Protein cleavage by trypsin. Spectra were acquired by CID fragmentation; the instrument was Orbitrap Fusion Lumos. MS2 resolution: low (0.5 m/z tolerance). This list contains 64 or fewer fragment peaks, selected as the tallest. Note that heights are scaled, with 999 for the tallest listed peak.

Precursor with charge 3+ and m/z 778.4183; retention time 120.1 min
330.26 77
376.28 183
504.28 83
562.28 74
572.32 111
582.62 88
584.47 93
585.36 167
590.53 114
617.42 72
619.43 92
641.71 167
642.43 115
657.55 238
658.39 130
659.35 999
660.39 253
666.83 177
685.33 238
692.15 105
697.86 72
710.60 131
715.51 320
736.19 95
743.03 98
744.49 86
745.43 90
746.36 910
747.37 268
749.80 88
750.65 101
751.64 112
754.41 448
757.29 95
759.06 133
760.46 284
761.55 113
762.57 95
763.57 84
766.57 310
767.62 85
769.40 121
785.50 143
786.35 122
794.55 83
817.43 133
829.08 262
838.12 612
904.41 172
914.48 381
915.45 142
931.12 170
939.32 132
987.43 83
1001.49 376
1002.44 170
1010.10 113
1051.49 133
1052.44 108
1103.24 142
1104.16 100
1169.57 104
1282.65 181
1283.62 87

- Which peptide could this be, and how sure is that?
  [TMT6plex]-ENVLTQSPAIM[Oxidation]SASPGEK[TMT6plex], probability 99%

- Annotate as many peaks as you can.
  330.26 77 y4++
376.28 183 y1
504.28 83 ?
562.28 74 y3
572.32 111 b3
582.62 88 ?
584.47 93 ?
585.36 167 b9++
590.53 114 ?
617.42 72 ?
619.43 92 ?
641.71 167 b10++
642.43 115 ?
657.55 238 ?
658.39 130 ?
659.35 999 y4
660.39 253 y4 M+1
666.83 177 y11++
685.33 238 b4
692.15 105 ?
697.86 72 ?
710.60 131 y12++
715.51 320 b11++
736.19 95 ?
743.03 98 ?
744.49 86 ?
745.43 90 ?
746.36 910 y5
747.37 268 y5 M+1
749.80 88 b12-H2O++
750.65 101 ?
751.64 112 ?
754.41 448 ?
757.29 95 ?
759.06 133 b12++
760.46 284 ?
761.55 113 ?
762.57 95 ?
763.57 84 ?
766.57 310 ?
767.62 85 ?
769.40 121 b5-NH3
785.50 143 b13-H2O++
786.35 122 ?
794.55 83 b13++
817.43 133 y6
829.08 262 b14-H2O++
838.12 612 b14++
904.41 172 y7
914.48 381 b6
915.45 142 b6 M+1
931.12 170 y16++
939.32 132 ?
987.43 83 ?
1001.49 376 b7
1002.44 170 b7 M+1
1010.10 113 ?
1051.49 133 y8
1052.44 108 y8 M+1
1103.24 142 ?
1104.16 100 ?
1169.57 104 b9
1282.65 181 b10
1283.62 87 b10 M+1

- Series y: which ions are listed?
  y1, y3, y4, y5, y6, y7, y8, y11, y12 and y16.

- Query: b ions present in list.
  b3, b4, b6, b7, b9, b10, b11, b12, b13 and b14.

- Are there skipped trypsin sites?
  None.